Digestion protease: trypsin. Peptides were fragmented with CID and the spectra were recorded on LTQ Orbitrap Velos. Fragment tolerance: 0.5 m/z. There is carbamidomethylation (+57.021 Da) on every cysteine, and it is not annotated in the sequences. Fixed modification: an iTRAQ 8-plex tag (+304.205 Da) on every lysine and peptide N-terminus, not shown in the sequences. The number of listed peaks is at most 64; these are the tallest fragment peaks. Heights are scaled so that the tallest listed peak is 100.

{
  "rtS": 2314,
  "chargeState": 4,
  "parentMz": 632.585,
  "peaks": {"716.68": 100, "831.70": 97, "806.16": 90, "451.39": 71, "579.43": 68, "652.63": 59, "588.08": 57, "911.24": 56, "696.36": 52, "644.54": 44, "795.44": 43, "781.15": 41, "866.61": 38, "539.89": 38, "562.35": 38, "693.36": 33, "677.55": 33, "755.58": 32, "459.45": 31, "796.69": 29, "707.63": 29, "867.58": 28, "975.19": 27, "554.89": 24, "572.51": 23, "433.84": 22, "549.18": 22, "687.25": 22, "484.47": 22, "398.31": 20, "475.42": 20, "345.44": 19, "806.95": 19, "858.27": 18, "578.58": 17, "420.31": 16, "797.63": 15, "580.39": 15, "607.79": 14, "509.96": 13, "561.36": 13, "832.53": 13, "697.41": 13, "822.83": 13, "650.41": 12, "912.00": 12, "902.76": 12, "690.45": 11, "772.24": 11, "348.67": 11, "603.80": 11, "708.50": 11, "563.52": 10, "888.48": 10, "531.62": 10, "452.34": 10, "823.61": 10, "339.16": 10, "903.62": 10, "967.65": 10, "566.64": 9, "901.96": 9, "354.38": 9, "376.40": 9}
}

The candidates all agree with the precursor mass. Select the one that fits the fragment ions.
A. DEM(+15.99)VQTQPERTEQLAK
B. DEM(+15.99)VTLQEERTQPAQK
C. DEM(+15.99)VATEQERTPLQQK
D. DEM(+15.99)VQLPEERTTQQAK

Result: C, DEM(+15.99)VATEQERTPLQQK. How many b and y ions does each candidate match? 8 for A, 11 for B, 23 for C and 9 for D.

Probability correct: 0.99
Fragment ions: 716.68 = y9 2+, 831.70 = y11 2+, 806.16 = b11 2+, 451.39 = y1, 579.43 = y2, 652.63 = y8 2+, 588.08 = y7 2+, 911.24 = b13 2+, 696.36 = b3, 795.44 = b4, 781.15 = y10 2+, 677.55 = b9 2+, 755.58 = b10 2+, 459.45 = y5 2+, 707.63 = y3 or y9-H2O 2+, 975.19 = b14 2+, 420.31 = b1, 580.39 = y2 M+1, 697.41 = b3 M+1, 690.45 = y3-NH3, 452.34 = y1 M+1, 354.38 = y3 2+